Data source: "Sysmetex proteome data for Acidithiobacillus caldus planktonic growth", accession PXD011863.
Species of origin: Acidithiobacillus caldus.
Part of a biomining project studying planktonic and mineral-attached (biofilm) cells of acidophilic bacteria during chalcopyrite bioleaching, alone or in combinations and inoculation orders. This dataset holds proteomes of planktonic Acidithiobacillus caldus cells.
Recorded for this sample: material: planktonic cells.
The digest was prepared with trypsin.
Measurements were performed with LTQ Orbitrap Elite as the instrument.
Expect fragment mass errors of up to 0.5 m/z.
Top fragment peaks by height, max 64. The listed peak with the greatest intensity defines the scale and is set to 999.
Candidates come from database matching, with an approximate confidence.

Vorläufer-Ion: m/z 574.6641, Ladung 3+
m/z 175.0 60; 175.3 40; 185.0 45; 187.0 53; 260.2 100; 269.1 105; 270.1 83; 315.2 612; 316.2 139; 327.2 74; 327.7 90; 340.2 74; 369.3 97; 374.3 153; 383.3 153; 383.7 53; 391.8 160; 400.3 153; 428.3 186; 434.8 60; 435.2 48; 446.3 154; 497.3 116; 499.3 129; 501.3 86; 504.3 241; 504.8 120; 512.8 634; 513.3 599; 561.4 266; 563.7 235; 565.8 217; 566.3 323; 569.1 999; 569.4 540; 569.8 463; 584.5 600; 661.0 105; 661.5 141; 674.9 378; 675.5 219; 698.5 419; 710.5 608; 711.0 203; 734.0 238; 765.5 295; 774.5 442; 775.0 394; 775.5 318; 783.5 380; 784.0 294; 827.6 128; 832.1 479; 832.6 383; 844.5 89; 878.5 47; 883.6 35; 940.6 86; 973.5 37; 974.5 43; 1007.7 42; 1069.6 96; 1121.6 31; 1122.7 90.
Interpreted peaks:
175.0	y1
374.3	y3
584.5	y5
698.5	y6
827.6	y7
940.6	y8
1069.6	y9
734.0	y12(2+)
783.5	y13(2+)
369.3	b3
185.0	b3(2+)
497.3	b4
327.7	b5(2+)
391.8	b6(2+)
512.8	b8(2+)
569.8	b9(2+)
674.9	b11(2+)
710.5	b12(2+)
774.5	b13(2+)
566.3	y5-H2O
878.5	b7-NH3
1121.6	b9-NH3
765.5	b6-NH3 or b13-H2O(2+)
569.1	precursor-H2O(3+)
Likeliest peptide: RVIQREIENPLAQR
Match confidence: secure
Modified residues: none | Molecular formula: C73H128N26O22 | Monoisotopic mass: 1720.9696 Da | Bond coverage: 12 of 13 | Protein: Chaperone protein ClpB (clpB, A0A1E7YLA4) | Protein positions: 823-836 | Species: Acidithiobacillus caldus | Stretches of unproven order: P10-L11